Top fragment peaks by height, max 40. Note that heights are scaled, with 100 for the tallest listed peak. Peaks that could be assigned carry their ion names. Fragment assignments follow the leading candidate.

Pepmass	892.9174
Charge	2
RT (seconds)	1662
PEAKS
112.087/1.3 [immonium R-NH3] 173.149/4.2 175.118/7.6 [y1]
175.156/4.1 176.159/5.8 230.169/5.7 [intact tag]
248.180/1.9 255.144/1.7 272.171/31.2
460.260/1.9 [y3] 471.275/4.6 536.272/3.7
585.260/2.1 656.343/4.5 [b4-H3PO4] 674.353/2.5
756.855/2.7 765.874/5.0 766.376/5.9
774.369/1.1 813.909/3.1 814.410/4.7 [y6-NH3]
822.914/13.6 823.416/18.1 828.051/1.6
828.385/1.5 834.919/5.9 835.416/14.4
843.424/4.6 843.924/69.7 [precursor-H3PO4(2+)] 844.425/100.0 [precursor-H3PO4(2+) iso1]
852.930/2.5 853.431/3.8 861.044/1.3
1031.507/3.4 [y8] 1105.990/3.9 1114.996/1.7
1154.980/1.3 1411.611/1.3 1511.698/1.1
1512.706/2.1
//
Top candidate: [TMT6plex]-S[Phospho]IEDAEEIERER
Est. probability: 65%
Also possible: [TMT6plex]-S[Phospho]LEDAEEIERER (prob. 25%)
I/L variants: identical fragment masses.

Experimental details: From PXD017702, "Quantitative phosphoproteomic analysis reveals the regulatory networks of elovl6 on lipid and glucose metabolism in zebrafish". Species: Danio rerio. The sample: material: liver; extract: IMAC phosphopeptide enrichment; tmt mix: wild type and elovl6 knockout livers. Proteolysis: trypsin. Instrument = Q Exactive Plus; fragmentation = HCD.